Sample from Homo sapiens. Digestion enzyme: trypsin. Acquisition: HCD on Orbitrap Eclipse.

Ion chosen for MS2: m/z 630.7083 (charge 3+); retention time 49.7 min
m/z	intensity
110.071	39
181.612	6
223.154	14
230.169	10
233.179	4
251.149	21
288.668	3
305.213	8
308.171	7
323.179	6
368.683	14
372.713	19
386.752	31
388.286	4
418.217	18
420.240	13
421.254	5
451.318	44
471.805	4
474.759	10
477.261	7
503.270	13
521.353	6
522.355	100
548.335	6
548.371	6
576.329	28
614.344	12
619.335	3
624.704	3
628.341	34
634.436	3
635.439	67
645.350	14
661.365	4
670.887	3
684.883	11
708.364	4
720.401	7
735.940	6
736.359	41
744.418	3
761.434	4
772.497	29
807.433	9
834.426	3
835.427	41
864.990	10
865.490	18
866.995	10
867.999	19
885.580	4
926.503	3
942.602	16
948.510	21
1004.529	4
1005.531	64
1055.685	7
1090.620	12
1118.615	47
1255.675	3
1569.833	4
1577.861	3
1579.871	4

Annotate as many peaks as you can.
451.32 [y_1+ +K(tmtpro)] | 522.36 [y_2+ +A] | 635.44 [y_3+ +L] | 772.50 [y_4+ +H] | 386.75 [y_4++] | 885.58 [y_5+ +L] | 942.60 [y_6+ +G] | 471.81 [y_6++] | 1055.69 [y_7+ +L] | 735.94 [y_11++] | 420.24 [b_1+ +(tmtpro)-D] | 477.26 [b_2+ +G] | 576.33 [b_3+ +V] | 736.36 [b_4+ +C(cam)] | 835.43 [b_5+ +V] | 948.51 [b_6+ +L] | 1005.53 [b_7+ +G] | 1118.62 [b_8+ +L] | 1255.68 [b_9+ +H] | 628.34 [b_9++] | 684.88 [b_10++ +L] | 720.40 [b_11++ +A] | 619.34 [b_9-H2O++] | 548.34 [a_3+] | 708.36 [a_4+] | 807.43 [a_5+] | 1090.62 [a_8+] | 624.70 [p-H2O+++] | 223.15 [internal LH-CO] | 251.15 [internal LH] | 308.17 [internal GLH] | 421.25 [internal LGLH] | 110.07 [Imm-H] | 305.21 [tag ion]

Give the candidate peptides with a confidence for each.
(tmtpro)-DGVC(cam)VLGLHLAK(tmtpro), 0.99

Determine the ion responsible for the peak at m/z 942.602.
The identity of the m/z 942.602 peak is y_6+: the last 6 residues (GLHLAK), charge 1+.

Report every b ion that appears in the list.
b1, b2, b3, b4, b5, b6, b7, b8, b9, b10 and b11.